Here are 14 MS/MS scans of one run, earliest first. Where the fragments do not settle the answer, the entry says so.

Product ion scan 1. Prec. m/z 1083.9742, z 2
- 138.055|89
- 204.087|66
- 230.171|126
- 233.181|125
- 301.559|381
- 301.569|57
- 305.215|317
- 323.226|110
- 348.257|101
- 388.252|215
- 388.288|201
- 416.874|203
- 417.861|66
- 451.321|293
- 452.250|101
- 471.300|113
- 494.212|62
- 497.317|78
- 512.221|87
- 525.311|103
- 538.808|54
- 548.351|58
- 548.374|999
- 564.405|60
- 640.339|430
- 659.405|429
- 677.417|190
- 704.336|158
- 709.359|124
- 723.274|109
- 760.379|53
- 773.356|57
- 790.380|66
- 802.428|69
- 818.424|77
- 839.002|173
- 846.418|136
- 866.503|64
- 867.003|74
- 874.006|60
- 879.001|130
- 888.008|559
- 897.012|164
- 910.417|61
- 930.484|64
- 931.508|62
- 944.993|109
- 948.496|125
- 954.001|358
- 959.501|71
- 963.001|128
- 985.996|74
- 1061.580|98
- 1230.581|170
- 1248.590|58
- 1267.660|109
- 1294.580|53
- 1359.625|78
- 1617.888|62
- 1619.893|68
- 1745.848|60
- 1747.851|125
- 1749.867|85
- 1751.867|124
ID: [+304.2071]-M[+15.9949]HDS[+79.9663]HLSS[+79.9663]DEPK[+304.2071] (50%); or [+304.2071]-M[+15.9949]HDS[+79.9663]HLS[+79.9663]SDEPK[+304.2071] (45%)
Source protein: Excitatory amino acid transporter 2 (Slc1a2, P43006)
Peak identities (best match): y1 (451.321); y2 (548.374); y3 (677.417); b1 (452.250); b3 (704.336); y3-H2O (659.405); y6-H3PO4 (948.496); y7-H3PO4 (1061.580); b2-CH4SO (525.311); b3-CH4SO (640.339); b4-H3PO4 (773.356); b5-H3PO4 (910.417); cleaved tag (305.215)

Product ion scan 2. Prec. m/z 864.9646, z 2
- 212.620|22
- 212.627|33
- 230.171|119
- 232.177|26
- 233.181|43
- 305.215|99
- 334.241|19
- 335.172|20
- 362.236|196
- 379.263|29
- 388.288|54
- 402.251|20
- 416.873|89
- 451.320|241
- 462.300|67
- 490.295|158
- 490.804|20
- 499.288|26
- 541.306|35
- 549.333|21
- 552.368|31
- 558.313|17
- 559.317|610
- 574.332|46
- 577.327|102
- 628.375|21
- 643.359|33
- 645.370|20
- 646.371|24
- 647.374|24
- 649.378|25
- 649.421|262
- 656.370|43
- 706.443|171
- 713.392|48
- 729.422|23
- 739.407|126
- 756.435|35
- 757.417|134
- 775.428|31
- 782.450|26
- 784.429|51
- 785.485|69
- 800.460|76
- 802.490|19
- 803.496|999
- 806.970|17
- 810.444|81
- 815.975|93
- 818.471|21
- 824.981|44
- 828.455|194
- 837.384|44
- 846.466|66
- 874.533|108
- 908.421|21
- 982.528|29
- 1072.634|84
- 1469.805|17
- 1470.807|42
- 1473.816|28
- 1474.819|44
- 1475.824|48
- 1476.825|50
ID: [+304.2071]-GQS[+79.9663]PTAPGPTK[+304.2071] (99%)
PTMs: a TMTpro tag on the N-terminus, phosphorylation on S3 and a TMTpro tag on K11
Calculated monoisotopic mass: 1727.9104 Da
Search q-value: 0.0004
Source protein: Microtubule-associated protein 6 (Map6, Q7TSJ2)
Residues whose order the peaks leave open: P4-T5
Peak identities: y1 (451.320); y2 (552.368); y3 (649.421); y4 (706.443); y5 (803.496); y5++ (402.251); y6 (874.533); y8 (1072.634); b1 (362.236); b2 (490.295); y5-H2O (785.485); b3-H3PO4 (559.317); b4-H3PO4 (656.370); b5-H3PO4 (757.417); b5-H2O (837.384); b6-H3PO4 (828.455); b6-H2O (908.421); b8-H3PO4 (982.528); a1 (334.241); a2 (462.300); p-H3PO4++ (815.975); cleaved tag (305.215)

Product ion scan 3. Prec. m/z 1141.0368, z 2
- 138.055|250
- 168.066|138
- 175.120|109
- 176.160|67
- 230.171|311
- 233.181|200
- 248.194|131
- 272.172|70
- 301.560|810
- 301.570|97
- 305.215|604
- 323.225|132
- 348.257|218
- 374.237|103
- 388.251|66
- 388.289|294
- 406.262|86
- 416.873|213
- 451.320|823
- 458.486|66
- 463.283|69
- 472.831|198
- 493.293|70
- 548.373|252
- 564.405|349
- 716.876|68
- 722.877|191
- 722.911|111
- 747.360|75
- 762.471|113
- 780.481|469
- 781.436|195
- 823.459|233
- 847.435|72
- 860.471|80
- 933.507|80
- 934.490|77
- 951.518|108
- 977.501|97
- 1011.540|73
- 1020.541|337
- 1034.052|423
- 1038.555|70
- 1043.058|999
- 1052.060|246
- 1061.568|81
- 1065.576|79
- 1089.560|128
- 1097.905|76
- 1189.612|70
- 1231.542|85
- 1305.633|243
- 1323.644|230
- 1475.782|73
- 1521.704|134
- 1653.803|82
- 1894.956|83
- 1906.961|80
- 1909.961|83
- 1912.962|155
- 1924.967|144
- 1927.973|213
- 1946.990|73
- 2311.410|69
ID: [+304.2071]-TSSSRQS[+79.9663]S[+79.9663]TDSELK[+304.2071] (35%); or [+304.2071]-TSSSRQS[+79.9663]ST[+79.9663]DSELK[+304.2071] (30%); or [+304.2071]-TSSSRQS[+79.9663]STDS[+79.9663]ELK[+304.2071] (15%); or [+304.2071]-TSSSRQSS[+79.9663]T[+79.9663]DSELK[+304.2071] (10%)
Source protein: R3H domain-containing protein 2 (R3hdm2, Q80TM6)
Peak identities (best match): y1 (451.320); y2 (564.405); y4 (780.481); b1 (406.262); b2 (493.293); b5 (823.459); b6 (951.518); y4-H2O (762.471); y7-H3PO4 (1065.576); b6-H2O (933.507); b6-NH3 (934.490); b7-H3PO4 (1020.541); cleaved tag (305.215)

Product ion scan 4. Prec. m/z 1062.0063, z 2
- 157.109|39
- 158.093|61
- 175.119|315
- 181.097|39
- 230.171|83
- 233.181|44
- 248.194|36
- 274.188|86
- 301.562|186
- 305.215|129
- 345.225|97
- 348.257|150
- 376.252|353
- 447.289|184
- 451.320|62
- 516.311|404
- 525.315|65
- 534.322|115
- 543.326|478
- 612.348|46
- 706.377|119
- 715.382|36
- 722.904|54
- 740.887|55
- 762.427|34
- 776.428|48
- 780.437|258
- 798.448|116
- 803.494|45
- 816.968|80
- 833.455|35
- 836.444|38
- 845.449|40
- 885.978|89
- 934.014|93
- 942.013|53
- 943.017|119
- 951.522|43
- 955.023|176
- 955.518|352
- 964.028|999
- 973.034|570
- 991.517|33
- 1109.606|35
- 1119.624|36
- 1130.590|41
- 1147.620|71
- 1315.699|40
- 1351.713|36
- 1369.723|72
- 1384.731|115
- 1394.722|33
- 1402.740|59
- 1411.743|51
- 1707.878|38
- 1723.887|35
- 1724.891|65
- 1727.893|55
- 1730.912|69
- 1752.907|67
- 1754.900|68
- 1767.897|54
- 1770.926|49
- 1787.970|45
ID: [+304.2071]-AAS[+79.9663]PYSQRPAS[+79.9663]PTAVR (90%); or [+304.2071]-AAS[+79.9663]PYSQRPASPT[+79.9663]AVR (5%)
PTMs: a TMTpro tag on the N-terminus, phosphorylation on S3 and phosphorylation on S11
Calculated monoisotopic mass: 2121.9934 Da
Source protein: Plakophilin-4 (Pkp4, Q68FH0)
Residues whose order the peaks leave open: S3-S11, P12-T13
Peak identities (best match): y1 (175.119); y2 (274.188); y3 (345.225); y5 (543.326); b1 (376.252); b2 (447.289); y1-H2O (157.109); y1-NH3 (158.093); y5-H2O (525.315); y6-H3PO4 (612.348); y8-H3PO4 (780.437); y13-H3PO4 (1411.743); y13-H3PO4++ (706.377); b3-H3PO4 (516.311); b5-H3PO4 (776.428); b7-H3PO4 (991.517); b8-H3PO4 (1147.620); b10-H3PO4 (1315.699); a1 (348.257); cleaved tag (305.215)

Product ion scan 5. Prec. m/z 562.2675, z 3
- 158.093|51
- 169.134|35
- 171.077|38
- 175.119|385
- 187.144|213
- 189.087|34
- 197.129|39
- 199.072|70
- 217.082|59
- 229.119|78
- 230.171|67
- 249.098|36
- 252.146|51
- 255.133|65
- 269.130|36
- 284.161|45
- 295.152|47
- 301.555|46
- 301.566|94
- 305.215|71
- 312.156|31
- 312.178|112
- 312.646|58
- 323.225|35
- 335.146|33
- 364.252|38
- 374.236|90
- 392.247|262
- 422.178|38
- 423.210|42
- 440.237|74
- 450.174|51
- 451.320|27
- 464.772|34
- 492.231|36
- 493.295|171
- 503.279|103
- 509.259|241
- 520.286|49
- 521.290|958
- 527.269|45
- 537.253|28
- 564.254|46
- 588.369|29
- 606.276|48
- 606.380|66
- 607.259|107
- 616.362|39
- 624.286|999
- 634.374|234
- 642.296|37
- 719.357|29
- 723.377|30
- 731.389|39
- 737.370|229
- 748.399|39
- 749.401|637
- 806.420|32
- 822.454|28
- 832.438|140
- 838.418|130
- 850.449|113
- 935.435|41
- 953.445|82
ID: [+304.2071]-SELDTIDS[+79.9663]QHR (99%)
PTMs: a TMTpro tag on the N-terminus and phosphorylation on S8
Calculated monoisotopic mass: 1683.7790 Da
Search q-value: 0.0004
Residues whose order the peaks leave open: I6-S8
Peak identities: y1 (175.119); y2 (312.178); y3 (440.237); b1 (392.247); b2 (521.290); b3 (634.374); b4 (749.401); b5 (850.449); y1-NH3 (158.093); y2-NH3 (295.152); y3-NH3 (423.210); y4-H3PO4 (509.259); y4-H3PO4++ (255.133); y5-H3PO4 (624.286); y5-H3PO4++ (312.646); y6-H3PO4 (737.370); y7-H3PO4 (838.418); y8-H3PO4 (953.445); b2-H2O (503.279); b3-H2O (616.362); b4-H2O (731.389); b5-H2O (832.438); a1 (364.252); a2 (493.295); a3 (606.380); a5 (822.454); internal-DT-CO (189.087); internal-DT-H2O (199.072); internal-DT (217.082); internal-LD (229.119); cleaved tag (305.215)

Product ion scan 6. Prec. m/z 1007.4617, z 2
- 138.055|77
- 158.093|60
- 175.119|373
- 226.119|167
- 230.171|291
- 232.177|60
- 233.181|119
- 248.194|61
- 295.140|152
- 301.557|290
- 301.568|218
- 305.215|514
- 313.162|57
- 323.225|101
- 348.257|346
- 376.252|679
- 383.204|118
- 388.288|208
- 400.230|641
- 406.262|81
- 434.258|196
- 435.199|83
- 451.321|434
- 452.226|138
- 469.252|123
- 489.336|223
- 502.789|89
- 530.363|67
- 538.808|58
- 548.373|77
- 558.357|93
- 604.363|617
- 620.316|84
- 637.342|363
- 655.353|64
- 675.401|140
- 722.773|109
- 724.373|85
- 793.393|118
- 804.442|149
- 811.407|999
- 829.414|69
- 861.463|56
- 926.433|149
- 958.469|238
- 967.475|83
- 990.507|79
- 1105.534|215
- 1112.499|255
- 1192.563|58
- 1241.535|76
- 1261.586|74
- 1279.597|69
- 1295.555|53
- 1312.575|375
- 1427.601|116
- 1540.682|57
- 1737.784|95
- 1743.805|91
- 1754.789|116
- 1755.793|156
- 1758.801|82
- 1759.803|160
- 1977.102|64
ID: [+304.2071]-ALDAEGEDSSPAS[+79.9663]PQR (98%)
PTMs: a TMTpro tag on the N-terminus and phosphorylation on S13
Calculated monoisotopic mass: 2012.9013 Da
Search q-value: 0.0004
Source protein: Zinc finger and SCAN domain containing 18 (Zscan18, E9PUD6)
Residues whose order the peaks leave open: P11-S13, P14-Q15
Peak identities: y1 (175.119); y3 (400.230); b1 (376.252); b2 (489.336); b3 (604.363); b4 (675.401); b5 (804.442); b6 (861.463); b7 (990.507); b8 (1105.534); b9 (1192.563); b10 (1279.597); y1-NH3 (158.093); y3-NH3 (383.204); y4-H3PO4 (469.252); y6-H3PO4 (637.342); y7-H3PO4 (724.373); y8-H3PO4 (811.407); y9-H3PO4 (926.433); y11-H3PO4 (1112.499); y12-H3PO4 (1241.535); y13-H3PO4 (1312.575); y14-H3PO4 (1427.601); y15-H3PO4 (1540.682); b10-H2O (1261.586); a1 (348.257); p-H3PO4++ (958.469); internal-PQ (226.119); cleaved tag (305.215)

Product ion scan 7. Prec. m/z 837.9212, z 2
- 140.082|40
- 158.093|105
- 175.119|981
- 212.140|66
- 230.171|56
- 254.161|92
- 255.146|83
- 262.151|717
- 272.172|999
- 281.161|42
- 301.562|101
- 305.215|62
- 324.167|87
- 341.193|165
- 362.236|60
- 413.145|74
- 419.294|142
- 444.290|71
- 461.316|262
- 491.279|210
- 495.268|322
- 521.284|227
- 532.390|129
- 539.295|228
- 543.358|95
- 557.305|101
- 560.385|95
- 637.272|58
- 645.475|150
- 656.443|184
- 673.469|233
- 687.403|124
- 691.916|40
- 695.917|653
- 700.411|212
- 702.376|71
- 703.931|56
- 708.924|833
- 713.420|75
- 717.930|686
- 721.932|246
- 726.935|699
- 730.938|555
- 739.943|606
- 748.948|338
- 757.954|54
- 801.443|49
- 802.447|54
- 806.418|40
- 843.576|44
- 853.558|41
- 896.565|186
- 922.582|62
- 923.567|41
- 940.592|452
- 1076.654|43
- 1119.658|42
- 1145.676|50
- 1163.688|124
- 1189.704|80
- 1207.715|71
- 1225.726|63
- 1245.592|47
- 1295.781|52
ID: [+304.2071]-RVLPTS[+79.9663]PTS[+79.9663]PR (90%); or [+304.2071]-RVLPT[+79.9663]SPTS[+79.9663]PR (5%)
PTMs: a TMTpro tag on the N-terminus, phosphorylation on S6 and phosphorylation on S9
Calculated monoisotopic mass: 1673.8228 Da
Source protein: SH3 and multiple ankyrin repeat domains protein 1 (Shank1, D3YZU1)
Residues whose order the peaks leave open: P4-S6, P7-S9
Peak identities (best match): y1 (175.119); y2 (272.172); y5 (637.272); b1 (461.316); b2 (560.385); b3 (673.469); y1-NH3 (158.093); y2-H2O (254.161); y2-NH3 (255.146); y3-H3PO4 (341.193); y5-H3PO4 (539.295); b2-NH3 (543.358); b3-NH3 (656.443); b5-H2O (853.558); b6-H3PO4 (940.592); a2 (532.390); a3 (645.475); cleaved tag (305.215)

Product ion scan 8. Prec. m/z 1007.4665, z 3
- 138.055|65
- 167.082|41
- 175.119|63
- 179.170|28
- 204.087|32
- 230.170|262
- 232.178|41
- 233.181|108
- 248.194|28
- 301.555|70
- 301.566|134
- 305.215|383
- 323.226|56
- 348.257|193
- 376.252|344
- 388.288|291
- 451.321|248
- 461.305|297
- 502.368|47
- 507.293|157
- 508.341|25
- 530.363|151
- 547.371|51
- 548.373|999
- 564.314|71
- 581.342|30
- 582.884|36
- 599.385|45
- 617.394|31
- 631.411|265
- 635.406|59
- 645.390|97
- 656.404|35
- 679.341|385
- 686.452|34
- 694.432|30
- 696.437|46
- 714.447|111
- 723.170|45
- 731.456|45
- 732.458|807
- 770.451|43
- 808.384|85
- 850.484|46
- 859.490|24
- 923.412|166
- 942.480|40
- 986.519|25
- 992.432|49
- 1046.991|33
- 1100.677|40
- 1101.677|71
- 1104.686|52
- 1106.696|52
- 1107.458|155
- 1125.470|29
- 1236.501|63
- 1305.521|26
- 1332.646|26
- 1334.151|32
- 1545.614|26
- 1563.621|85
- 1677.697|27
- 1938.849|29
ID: [+304.2071]-AMGDEDS[+79.9663]DESGGGS[+79.9663]PK[+304.2071]PSPK[+304.2071] (85%); or [+304.2071]-AMGDEDSDES[+79.9663]GGGS[+79.9663]PK[+304.2071]PSPK[+304.2071] (5%)
PTMs: a TMTpro tag on the N-terminus, phosphorylation on S7, phosphorylation on S14, a TMTpro tag on K16 and a TMTpro tag on K20
Calculated monoisotopic mass: 3019.3705 Da
Source protein: Disks large-associated protein 4 (Dlgap4, B1AZP2)
Residues whose order the peaks leave open: S7-S14
Peak identities (best match): y1 (451.321); y2 (548.373); y3 (635.406); y4 (732.458); y5++ (582.884); y6++ (631.411); b1 (376.252); b2 (507.293); b3 (564.314); b4 (679.341); b5 (808.384); b6 (923.412); y2-H2O (530.363); y3-H2O (617.394); y4-H2O (714.447); y8-H3PO4++ (694.432); y12-H3PO4++ (859.490); b7-H3PO4 (992.432); b8-H3PO4 (1107.458); b9-H3PO4 (1236.501); a1 (348.257); cleaved tag (305.215)

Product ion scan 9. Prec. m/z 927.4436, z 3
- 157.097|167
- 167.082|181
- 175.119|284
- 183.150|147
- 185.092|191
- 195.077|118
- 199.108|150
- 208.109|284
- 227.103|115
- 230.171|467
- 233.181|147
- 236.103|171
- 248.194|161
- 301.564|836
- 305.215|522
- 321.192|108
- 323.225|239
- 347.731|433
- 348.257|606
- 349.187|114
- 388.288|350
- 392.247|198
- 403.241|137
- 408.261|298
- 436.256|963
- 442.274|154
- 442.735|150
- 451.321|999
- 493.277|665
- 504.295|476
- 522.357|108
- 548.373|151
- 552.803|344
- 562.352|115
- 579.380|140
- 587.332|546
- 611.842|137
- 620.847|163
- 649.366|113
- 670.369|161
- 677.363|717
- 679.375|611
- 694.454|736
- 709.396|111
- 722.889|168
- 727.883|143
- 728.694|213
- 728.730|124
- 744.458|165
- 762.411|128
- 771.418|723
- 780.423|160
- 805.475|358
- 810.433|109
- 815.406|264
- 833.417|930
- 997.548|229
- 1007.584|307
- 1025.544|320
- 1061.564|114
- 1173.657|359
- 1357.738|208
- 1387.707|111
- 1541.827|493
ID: [+304.2071]-MGPSSS[+79.9663]PIPSPSPS[+79.9663]PTDSK[+304.2071]R (75%); or [+304.2071]-MGPSS[+79.9663]SPIPSPSPS[+79.9663]PTDSK[+304.2071]R (20%)
Source protein: Protein kinase C gamma type (Prkcg, P63318)
Peak identities (best match): y1 (175.119); y3 (694.454); y3++ (347.731); y6 (1007.584); y6++ (504.295); b1 (436.256); b2 (493.277); b4 (677.363); y8-H3PO4 (1173.657); y8-H3PO4++ (587.332); y10-H3PO4 (1357.738); y10-H3PO4++ (679.375); y11-H3PO4++ (722.889); y12-H3PO4 (1541.827); y12-H3PO4++ (771.418); b6-H3PO4 (833.417); a1 (408.261); a4 (649.366); internal-PS-CO (157.097); internal-PS-H2O (167.082); internal-PS (185.092); internal-PT (199.108); cleaved tag (305.215)

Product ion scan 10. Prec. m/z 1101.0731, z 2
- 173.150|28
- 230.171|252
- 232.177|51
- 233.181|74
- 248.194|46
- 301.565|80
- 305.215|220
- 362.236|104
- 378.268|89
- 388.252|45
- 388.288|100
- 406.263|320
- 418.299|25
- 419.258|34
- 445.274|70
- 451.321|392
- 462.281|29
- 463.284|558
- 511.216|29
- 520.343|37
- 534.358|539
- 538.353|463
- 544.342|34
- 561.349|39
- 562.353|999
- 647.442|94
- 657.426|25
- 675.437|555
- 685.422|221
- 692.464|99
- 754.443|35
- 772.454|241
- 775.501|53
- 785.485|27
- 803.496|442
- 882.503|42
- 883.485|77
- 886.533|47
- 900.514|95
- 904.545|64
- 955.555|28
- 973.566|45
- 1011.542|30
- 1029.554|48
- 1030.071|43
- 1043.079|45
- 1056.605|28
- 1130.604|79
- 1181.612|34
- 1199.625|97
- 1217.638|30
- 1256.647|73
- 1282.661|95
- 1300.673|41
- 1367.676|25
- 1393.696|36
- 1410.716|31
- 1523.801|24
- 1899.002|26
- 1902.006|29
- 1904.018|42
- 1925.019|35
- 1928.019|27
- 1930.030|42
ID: [+304.2071]-TGVIQTS[+79.9663]TEQSFSK[+304.2071] (90%); or [+304.2071]-TGVIQT[+79.9663]STEQSFSK[+304.2071] (10%)
PTMs: a TMTpro tag on the N-terminus, phosphorylation on S7 and a TMTpro tag on K14
Calculated monoisotopic mass: 2200.1274 Da
Source protein: Microtubule-associated protein 2 (Map2, P20357)
Residues whose order the peaks leave open: none
Peak identities (best match): y1 (451.321); y2 (538.353); y3 (685.422); y4 (772.454); y5 (900.514); y6 (1029.554); y7 (1130.604); b1 (406.263); b2 (463.284); b3 (562.353); b4 (675.437); b5 (803.496); b6 (904.545); y2-H2O (520.343); y4-H2O (754.443); y5-H2O (882.503); y5-NH3 (883.485); y6-H2O (1011.542); y8-H3PO4 (1199.625); y9-H3PO4 (1300.673); b2-H2O (445.274); b3-H2O (544.342); b4-H2O (657.426); b5-H2O (785.485); b6-H2O (886.533); b7-H3PO4 (973.566); a1 (378.268); a3 (534.358); a4 (647.442); a5 (775.501); cleaved tag (305.215)

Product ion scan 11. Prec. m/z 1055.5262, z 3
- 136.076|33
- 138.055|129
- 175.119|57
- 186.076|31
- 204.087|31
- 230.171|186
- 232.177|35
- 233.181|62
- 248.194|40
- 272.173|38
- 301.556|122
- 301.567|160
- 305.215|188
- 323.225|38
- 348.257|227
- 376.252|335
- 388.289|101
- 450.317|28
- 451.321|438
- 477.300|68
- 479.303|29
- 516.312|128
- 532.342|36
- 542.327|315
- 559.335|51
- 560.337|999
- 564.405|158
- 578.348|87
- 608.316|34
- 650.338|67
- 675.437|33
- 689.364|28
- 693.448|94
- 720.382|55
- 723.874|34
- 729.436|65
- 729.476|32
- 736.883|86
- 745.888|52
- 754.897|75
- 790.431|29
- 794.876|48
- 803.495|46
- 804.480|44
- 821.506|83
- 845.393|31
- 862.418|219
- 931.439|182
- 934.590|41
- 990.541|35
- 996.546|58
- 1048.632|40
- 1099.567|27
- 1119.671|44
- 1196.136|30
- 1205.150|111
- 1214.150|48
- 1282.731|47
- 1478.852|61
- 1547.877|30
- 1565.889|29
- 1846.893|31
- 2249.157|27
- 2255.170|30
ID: [+304.2071]-ATT[+79.9663]PPNQGRPDS[+79.9663]PVYANLQELK[+304.2071] (99%)
PTMs: a TMTpro tag on the N-terminus, phosphorylation on T3, phosphorylation on S12 and a TMTpro tag on K22
Calculated monoisotopic mass: 3163.5601 Da
Source protein: Rho GTPase-activating protein 12 (Arhgap12, Q8C0D4)
Residues whose order the peaks leave open: T3-S12, P13-V14
Peak identities: y1 (451.321); y2 (564.405); y3 (693.448); y4 (821.506); y5 (934.590); y6 (1048.632); y7 (1119.671); y7++ (560.337); y8 (1282.731); y10 (1478.852); b1 (376.252); b2 (477.300); y3-H2O (675.437); y4-H2O (803.495); y4-NH3 (804.480); y6-NH3++ (516.312); y11-H3PO4 (1547.877); y19-H3PO4++ (1205.150); b7-H3PO4 (996.546); b12-H3PO4++ (794.876); a1 (348.257); internal-PPNQGR (650.338); immonium Y (136.076); cleaved tag (305.215)

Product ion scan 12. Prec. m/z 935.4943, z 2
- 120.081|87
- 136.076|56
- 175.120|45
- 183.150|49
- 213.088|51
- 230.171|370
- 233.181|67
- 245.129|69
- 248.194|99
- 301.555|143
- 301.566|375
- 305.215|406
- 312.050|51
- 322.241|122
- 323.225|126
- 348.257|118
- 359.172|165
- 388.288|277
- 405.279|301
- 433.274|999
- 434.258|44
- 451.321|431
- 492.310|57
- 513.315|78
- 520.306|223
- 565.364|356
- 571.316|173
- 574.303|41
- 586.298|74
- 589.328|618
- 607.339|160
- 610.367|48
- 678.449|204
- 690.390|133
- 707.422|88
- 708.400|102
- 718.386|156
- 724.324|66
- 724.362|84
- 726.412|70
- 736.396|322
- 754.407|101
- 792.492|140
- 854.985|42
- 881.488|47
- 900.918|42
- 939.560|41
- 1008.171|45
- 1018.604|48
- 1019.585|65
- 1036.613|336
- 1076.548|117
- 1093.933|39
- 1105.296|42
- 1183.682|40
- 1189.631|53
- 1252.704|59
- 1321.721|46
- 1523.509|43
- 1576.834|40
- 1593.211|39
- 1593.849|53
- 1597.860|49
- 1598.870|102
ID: [+304.2071]-QSS[+79.9663]FPFNLNK[+304.2071] (99%)
PTMs: a TMTpro tag on the N-terminus, phosphorylation on S3 and a TMTpro tag on K10
Calculated monoisotopic mass: 1868.9683 Da
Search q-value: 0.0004
Source protein: Serine/threonine-protein phosphatase 2A 56 kDa regulatory subunit (Ppp2r5d, Q7TNL5)
Residues whose order the peaks leave open: none
Peak identities: y1 (451.321); y2 (565.364); y3 (678.449); y4 (792.492); y5 (939.560); y6 (1036.613); y7 (1183.682); b1 (433.274); b2 (520.306); y6-NH3 (1019.585); y8-H3PO4 (1252.704); b3-H3PO4 (589.328); b4-H3PO4 (736.396); a1 (405.279); a2 (492.310); internal-FP (245.129); internal-PFN (359.172); internal-PFNLN (586.298); immonium F (120.081); cleaved tag (305.215)

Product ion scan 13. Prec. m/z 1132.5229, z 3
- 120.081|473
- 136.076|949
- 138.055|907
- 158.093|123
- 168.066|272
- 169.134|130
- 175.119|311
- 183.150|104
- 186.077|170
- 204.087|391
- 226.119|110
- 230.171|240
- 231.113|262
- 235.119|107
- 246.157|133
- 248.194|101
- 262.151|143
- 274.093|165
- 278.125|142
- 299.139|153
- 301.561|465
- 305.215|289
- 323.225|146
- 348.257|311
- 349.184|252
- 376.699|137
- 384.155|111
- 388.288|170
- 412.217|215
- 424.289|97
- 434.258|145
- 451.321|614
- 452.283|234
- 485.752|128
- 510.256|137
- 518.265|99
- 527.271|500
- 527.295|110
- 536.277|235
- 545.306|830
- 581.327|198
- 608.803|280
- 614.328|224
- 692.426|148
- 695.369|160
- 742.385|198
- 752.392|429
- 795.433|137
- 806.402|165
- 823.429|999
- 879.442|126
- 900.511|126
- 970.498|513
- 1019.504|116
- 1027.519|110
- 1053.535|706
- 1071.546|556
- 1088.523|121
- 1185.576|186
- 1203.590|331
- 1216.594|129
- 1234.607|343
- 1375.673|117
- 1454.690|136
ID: [+304.2071]-FENGAFTYYGVSALTAPSS[+79.9663]AHQS[+79.9663]PVSSR (40%); or [+304.2071]-FENGAFTYYGVSALTAPS[+79.9663]SAHQS[+79.9663]PVSSR (35%); or [+304.2071]-FENGAFTYYGVSALT[+79.9663]APSSAHQS[+79.9663]PVSSR (10%); or [+304.2071]-FENGAFTYYGVS[+79.9663]ALTAPSSAHQS[+79.9663]PVSSR (10%)
Source protein: Metal transporter CNNM3 (Cnnm3, Q32NY4)
Peak identities (best match): y1 (175.119); y2 (262.151); y3 (349.184); y5 (545.306); b1 (452.283); b2 (581.327); b3 (695.369); b4 (752.392); b5 (823.429); b6 (970.498); b7 (1071.546); b8 (1234.607); b10 (1454.690); y1-NH3 (158.093); y5-H2O (527.295); y6-H3PO4 (614.328); y7-H3PO4 (742.385); y8-H3PO4 (879.442); b5-NH3 (806.402); b7-H2O (1053.535); b8-H2O (1216.594); a1 (424.289); a5 (795.433); internal-YYG (384.155); immonium F (120.081); immonium Y (136.076); cleaved tag (305.215)

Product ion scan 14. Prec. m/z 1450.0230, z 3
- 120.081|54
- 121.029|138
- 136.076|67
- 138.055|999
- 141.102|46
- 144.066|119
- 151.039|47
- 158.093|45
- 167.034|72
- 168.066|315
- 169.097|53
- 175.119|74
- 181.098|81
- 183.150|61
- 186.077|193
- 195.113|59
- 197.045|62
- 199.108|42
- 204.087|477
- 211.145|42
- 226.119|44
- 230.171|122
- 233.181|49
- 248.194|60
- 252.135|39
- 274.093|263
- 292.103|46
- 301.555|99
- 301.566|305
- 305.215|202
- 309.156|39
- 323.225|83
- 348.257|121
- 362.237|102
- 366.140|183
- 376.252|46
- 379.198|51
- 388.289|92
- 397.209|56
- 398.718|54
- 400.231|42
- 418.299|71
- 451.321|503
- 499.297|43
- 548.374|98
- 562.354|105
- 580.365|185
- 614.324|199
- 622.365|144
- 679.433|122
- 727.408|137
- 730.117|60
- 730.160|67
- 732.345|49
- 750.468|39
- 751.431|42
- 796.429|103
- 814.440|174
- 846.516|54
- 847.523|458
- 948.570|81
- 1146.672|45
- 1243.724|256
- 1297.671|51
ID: [+304.2071]-GHDLSPLASDILTNTS[+79.9663]GSM[+15.9949]DEGDDYLPPTTPAVEK[+304.2071] (25%); or [+304.2071]-GHDLSPLASDILTNTSGS[+79.9663]M[+15.9949]DEGDDYLPPTTPAVEK[+304.2071] (25%); or [+304.2071]-GHDLSPLASDILT[+79.9663]NTSGSM[+15.9949]DEGDDYLPPTTPAVEK[+304.2071] (15%); or [+304.2071]-GHDLSPLASDILTNT[+79.9663]SGSM[+15.9949]DEGDDYLPPTTPAVEK[+304.2071] (15%); or another sequence or form (20%)
Peak identities (best match): y1 (451.321); y2 (580.365); y3 (679.433); y4 (750.468); y5 (847.523); y6 (948.570); y8 (1146.672); y9 (1243.724); y9++ (622.365); b1 (362.237); b2 (499.297); b3 (614.324); b4 (727.408); b5 (814.440); b10 (1297.671); y2-H2O (562.354); y11-H2O++ (751.431); b5-H2O (796.429); b5-H2O++ (398.718); internal-PPTT (397.209); immonium Y (136.076); cleaved tag (305.215)

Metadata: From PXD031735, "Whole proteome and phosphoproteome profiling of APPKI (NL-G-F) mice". The sample was prepared from Mus musculus. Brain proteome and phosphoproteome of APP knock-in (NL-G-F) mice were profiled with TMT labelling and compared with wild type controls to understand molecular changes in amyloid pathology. Conditions of this sample: material: brain. Digestion protease: trypsin. How were the spectra acquired? On Q Exactive HF, using HCD.